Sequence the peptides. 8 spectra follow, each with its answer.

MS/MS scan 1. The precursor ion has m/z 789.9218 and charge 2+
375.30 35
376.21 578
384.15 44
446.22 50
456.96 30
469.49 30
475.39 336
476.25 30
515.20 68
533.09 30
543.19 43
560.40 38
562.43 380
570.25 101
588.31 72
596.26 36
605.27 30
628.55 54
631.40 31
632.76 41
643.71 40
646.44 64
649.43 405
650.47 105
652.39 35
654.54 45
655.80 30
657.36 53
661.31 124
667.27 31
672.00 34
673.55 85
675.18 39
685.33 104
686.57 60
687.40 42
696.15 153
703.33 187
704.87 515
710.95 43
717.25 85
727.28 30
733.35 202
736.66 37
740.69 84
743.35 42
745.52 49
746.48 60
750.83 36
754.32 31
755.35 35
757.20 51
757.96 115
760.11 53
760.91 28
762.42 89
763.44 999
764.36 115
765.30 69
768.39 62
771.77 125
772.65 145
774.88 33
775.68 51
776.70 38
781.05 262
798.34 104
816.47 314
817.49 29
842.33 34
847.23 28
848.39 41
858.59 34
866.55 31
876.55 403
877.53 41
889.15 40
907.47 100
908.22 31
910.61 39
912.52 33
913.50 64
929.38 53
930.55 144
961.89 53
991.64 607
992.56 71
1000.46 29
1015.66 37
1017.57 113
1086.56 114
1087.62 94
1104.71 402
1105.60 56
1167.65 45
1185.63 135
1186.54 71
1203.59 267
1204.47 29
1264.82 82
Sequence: VASGC[+57.0215]LDINSSVK[+229.1629]
Est. probability: 0.99
Other possibilities: none close
Peaks accounted for: 763.44 (y5); 991.64 (y7); 376.21 (y1); 704.87 (y11^2+); 649.43 (y4); 876.55 (y6); 1104.71 (y8); 562.43 (y3); 475.39 (y2); 816.47 (b8); 1203.59 (b12); 781.05 (p-H2O^2+); 703.33 (b7); 696.15 (y11-H2O^2+); 930.55 (b9); 1185.63 (b12-H2O); 661.31 (y10^2+); 764.36 (y5 iso1); 1086.56 (b11-H2O); 1017.57 (b10); 650.47 (y4 iso1); 798.34 (b8-H2O); 685.33 (b7-H2O); 570.25 (b6-H2O); 1087.62 (b11-H2O iso1); 740.69 (y12^2+); 1264.82 (y9); 588.31 (b6); 992.56 (y7 iso1); 913.50 (b9-NH3); 746.48 (y5-NH3); 1105.60 (y8 iso1); 745.52 (y5-H2O); 877.53 (y6 iso1); 858.59 (y6-H2O); 912.52 (b9-H2O); 631.40 (y4-H2O); 476.25 (y2 iso1); 1204.47 (b12 iso1); 817.49 (b8 iso1); 1000.46 (b10-NH3)

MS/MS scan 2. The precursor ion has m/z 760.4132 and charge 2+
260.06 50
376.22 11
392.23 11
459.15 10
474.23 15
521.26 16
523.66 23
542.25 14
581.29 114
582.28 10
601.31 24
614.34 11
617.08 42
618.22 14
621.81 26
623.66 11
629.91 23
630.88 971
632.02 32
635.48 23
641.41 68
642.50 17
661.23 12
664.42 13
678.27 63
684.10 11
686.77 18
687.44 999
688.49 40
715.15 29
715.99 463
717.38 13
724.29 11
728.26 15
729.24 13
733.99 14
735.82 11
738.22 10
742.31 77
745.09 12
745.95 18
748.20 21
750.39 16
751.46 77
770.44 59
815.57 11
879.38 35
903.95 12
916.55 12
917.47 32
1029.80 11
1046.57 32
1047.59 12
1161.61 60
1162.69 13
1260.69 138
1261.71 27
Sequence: [+229.1629]-QALVEFEDVLGA
Est. probability: 0.90
Other possibilities: none close
Peaks accounted for: 1260.69 (b9); 581.29 (b8^2+); 742.31 (a5); 751.46 (p-H2O^2+); 641.41 (b4); 1161.61 (b8); 770.44 (b5); 260.06 (y3); 879.38 (y8); 1046.57 (b7); 917.47 (b6); 1261.71 (b9 iso1); 642.50 (b4 iso1); 1162.69 (b8 iso1); 1047.59 (b7 iso1)

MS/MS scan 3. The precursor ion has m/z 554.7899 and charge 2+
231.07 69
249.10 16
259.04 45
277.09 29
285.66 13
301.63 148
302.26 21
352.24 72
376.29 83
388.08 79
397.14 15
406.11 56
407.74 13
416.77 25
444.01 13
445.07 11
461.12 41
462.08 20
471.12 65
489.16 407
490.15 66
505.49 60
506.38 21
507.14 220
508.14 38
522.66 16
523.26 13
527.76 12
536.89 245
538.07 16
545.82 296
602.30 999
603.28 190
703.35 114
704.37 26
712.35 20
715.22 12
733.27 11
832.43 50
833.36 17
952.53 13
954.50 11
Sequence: EFETPEK[+229.1629]
Est. probability: 0.99
Other possibilities: none close
Peaks accounted for: 602.30 (y3); 489.16 (b4-H2O); 545.82 (p-H2O^2+); 507.14 (b4); 603.28 (y3 iso1); 703.35 (y4); 376.29 (y1); 388.08 (b3-H2O); 352.24 (y4^2+); 490.15 (b4-H2O iso1); 406.11 (b3); 832.43 (y5); 259.04 (b2-H2O); 508.14 (b4 iso1); 277.09 (b2); 704.37 (y4 iso1); 416.77 (y5^2+); 833.36 (y5 iso1); 733.27 (b6)

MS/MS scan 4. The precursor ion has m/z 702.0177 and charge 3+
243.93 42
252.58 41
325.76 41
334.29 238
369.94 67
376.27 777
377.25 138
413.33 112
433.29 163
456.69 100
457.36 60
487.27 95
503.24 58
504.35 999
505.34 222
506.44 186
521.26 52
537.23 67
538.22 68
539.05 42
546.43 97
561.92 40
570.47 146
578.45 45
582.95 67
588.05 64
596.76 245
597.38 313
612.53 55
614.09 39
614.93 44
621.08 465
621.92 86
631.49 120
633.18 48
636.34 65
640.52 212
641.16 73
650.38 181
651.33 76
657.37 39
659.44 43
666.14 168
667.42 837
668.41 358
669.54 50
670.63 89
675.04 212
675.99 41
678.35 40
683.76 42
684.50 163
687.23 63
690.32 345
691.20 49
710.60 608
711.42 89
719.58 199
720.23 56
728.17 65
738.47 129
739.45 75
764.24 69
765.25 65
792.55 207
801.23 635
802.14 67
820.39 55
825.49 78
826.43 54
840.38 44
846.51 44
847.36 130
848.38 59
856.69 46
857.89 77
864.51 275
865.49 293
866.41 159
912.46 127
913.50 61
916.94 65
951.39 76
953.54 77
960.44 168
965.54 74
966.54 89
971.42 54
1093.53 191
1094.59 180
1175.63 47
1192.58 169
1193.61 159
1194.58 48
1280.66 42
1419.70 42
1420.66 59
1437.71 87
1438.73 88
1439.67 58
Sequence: NASTFEDVTQVSSAYQK[+229.1629]
Est. probability: 0.99
Other possibilities: none close
Peaks accounted for: 504.35 (y2); 667.42 (y3); 376.27 (y1); 801.23 (b15^2+); 710.60 (b14-H2O^2+); 621.08 (y9^2+); 668.41 (y3 iso1); 864.51 (b8); 596.76 (b11^2+); 334.29 (y3^2+); 505.34 (y2 iso1); 675.04 (b13-H2O^2+); 640.52 (b12^2+); 792.55 (y12^2+); 719.58 (b14^2+ or y11-NH3^2+); 1093.53 (b10); 650.38 (b6 or y3-NH3); 1192.58 (b11); 960.44 (y15^2+); 1193.61 (b11 iso1); 570.47 (y8^2+); 377.25 (y1 iso1); 847.36 (b8-NH3); 738.47 (y4); 912.46 (y6); 631.49 (b12-H2O^2+); 413.33 (y5^2+); 456.69 (y6^2+); 487.27 (y2-NH3); 670.63 (y10^2+); 1438.73 (b14 iso1); 1437.71 (b14); 825.49 (y5); 739.45 (y4 iso1); 965.54 (b9); 538.22 (b10-H2O^2+); 913.50 (y6 iso1); 848.38 (b8-NH3 iso1); 1420.66 (b14-NH3); 503.24 (b5-H2O); 521.26 (b5); 1419.70 (b14-H2O)

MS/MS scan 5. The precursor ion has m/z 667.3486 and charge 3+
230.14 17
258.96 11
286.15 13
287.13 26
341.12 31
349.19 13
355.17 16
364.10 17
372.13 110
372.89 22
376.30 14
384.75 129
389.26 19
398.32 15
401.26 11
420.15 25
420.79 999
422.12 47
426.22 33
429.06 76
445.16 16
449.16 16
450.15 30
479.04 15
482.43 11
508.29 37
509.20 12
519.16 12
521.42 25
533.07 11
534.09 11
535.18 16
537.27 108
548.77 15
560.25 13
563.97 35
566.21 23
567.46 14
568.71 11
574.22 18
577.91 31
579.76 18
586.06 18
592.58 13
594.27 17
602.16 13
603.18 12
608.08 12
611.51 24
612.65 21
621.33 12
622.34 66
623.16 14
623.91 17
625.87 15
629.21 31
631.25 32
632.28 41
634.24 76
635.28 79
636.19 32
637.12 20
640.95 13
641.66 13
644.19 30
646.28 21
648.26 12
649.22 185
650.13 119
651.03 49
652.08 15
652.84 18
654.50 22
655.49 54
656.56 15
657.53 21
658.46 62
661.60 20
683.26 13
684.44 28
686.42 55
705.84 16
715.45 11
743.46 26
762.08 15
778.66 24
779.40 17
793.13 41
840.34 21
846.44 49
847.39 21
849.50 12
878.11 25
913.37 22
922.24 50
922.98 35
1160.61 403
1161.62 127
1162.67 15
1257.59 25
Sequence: [+229.1629]-GRPAGGN[+0.9840]GSGLC[+57.0215]GGGVLGAR
Est. probability: 0.90
Other possibilities: none close
Peaks accounted for: 420.79 (b7^2+); 1160.61 (y13); 649.22 (b12-H2O^2+ or b12-NH3^2+); 1161.62 (y13 iso1); 846.44 (y9); 793.13 (b16^2+); 577.91 (b11^2+); 743.46 (b15^2+); 287.13 (b1); 521.42 (b10^2+); 878.11 (b18^2+); 847.39 (y9 iso1)

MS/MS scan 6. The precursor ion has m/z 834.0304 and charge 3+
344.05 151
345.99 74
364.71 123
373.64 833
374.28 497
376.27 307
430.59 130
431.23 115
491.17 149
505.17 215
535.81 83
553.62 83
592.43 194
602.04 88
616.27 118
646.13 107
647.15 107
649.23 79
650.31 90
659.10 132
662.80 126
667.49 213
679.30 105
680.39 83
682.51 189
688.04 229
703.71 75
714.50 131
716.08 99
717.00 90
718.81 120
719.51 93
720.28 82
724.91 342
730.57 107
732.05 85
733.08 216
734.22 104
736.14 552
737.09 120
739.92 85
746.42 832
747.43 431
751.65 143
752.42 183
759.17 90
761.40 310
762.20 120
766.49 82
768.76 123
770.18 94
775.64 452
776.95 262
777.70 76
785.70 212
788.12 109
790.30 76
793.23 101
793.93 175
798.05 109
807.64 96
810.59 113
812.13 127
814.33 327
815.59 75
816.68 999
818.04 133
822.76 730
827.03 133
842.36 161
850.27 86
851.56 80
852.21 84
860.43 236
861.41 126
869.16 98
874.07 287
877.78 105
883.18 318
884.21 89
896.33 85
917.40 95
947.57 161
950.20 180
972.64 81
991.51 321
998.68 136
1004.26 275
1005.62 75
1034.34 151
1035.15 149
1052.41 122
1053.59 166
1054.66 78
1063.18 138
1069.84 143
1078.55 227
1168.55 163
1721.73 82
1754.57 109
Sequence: DTESSSENTTDNNSASNPGSEK[+229.1629]
Est. probability: 0.99
Other possibilities: none close
Peaks accounted for: 373.64 (y5^2+); 746.42 (y5); 736.14 (b7); 775.64 (y13^2+); 747.43 (y5 iso1); 724.91 (y12^2+); 883.18 (y15^2+); 376.27 (y1); 860.43 (y6); 505.17 (y2); 667.49 (y11^2+); 592.43 (y3); 947.57 (y7 or y16^2+); 842.36 (y6-H2O); 1034.34 (b10-H2O or y18^2+); 1063.18 (b21^2+); 998.68 (b20^2+); 861.41 (y6 iso1); 1052.41 (b10); 737.09 (b7 iso1); 1754.57 (b17); 877.78 (b17^2+); 850.27 (b8); 649.23 (y4); 345.99 (b3)

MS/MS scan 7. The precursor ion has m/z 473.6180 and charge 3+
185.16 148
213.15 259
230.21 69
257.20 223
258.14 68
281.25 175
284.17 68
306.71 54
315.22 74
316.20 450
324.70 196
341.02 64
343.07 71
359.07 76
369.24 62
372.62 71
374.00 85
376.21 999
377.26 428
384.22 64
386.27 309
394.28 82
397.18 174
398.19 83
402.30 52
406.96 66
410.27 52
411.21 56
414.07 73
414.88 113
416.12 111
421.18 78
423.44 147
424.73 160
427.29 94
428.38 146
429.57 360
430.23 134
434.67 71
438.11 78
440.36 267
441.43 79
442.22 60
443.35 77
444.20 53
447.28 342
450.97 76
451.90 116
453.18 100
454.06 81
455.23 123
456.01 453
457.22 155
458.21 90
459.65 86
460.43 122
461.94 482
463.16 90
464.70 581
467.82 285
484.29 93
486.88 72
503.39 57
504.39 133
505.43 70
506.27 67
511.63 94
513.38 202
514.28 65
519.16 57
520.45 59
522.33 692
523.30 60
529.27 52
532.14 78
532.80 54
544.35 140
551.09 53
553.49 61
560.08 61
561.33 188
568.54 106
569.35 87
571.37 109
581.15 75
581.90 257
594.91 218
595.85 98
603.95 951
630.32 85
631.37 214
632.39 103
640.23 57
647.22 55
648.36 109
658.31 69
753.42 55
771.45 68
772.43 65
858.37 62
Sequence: IVALSSSLSNAK[+229.1629]
Est. probability: 0.99
Other possibilities: none close
Peaks accounted for: 376.21 (y1); 603.95 (y10^2+); 522.33 (b11^2+); 429.57 (b9^2+); 447.28 (y2); 386.27 (b8^2+); 213.15 (b2); 631.37 (y4-NH3); 513.38 (b11-H2O^2+); 324.70 (y4^2+); 561.33 (y3); 281.25 (y3^2+); 397.18 (b4); 424.73 (y6^2+); 185.16 (a2); 544.35 (y3-NH3); 571.37 (b6); 648.36 (y4); 568.54 (y9^2+); 632.39 (y4-NH3 iso1); 484.29 (b5); 658.31 (b7); 284.17 (b3); 771.45 (b8); 858.37 (b9); 753.42 (b8-H2O)

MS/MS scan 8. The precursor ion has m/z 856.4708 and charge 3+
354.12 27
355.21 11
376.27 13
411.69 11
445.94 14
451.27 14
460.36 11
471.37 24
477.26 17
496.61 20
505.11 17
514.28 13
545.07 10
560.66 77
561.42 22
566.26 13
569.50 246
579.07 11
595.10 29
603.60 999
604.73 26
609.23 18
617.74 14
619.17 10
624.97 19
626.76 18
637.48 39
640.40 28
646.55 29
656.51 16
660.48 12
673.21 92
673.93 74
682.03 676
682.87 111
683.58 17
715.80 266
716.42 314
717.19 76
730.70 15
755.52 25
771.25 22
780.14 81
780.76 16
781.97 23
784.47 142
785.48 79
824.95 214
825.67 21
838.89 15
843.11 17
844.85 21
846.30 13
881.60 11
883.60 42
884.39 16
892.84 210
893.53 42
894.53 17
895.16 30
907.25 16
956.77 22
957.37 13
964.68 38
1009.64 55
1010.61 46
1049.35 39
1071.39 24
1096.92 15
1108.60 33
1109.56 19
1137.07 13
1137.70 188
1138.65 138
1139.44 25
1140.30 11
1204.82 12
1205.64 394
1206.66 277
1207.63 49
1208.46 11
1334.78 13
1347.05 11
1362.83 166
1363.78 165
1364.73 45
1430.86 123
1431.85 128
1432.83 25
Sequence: K[+229.1629]IGQQPQQPGAPPQQDYTK[+229.1629]
Est. probability: 0.99
Other possibilities: none close
Peaks accounted for: 603.60 (y8^2+); 682.03 (b11^2+); 1205.64 (y8); 1206.66 (y8 iso1); 715.80 (y11^2+); 569.50 (b8^2+); 892.84 (y14^2+); 1137.70 (b8); 1362.83 (b11); 1363.78 (b11 iso1); 784.47 (b5); 1138.65 (b8 iso1); 1431.85 (a12); 1430.86 (y11); 673.21 (b11-H2O^2+); 780.14 (y12^2+); 785.48 (b5 iso1); 1009.64 (b7); 1049.35 (y17^2+); 637.48 (b10-H2O^2+); 964.68 (b16^2+); 1108.60 (y7); 646.55 (b10^2+); 640.40 (y3); 755.52 (y4); 471.37 (b2); 956.77 (y15^2+); 1109.56 (y7 iso1)

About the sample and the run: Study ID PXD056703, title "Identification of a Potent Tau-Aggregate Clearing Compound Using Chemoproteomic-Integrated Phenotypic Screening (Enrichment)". The sample was prepared from Homo sapiens. Live SH-SY5Y cells treated with probe (5 µM) ± competitor (25 µM) 30 min; lysis, CuAAC click to biotin-azide, MeOH/CHCl3 precipitation, reduction/alkylation, streptavidin enrichment, on-bead trypsin digestion, TMT labelling, fractionation; Orbitrap Fusion Lumos. The sample: strain: SH-SY5Y; material: cell lysate; extract: streptavidin enrichment of probe-labelled proteins. The peptides come from proteins digested with trypsin. MS instrument: Orbitrap Fusion Lumos | fragmentation: CID. Expect fragment mass errors of up to 0.5 m/z.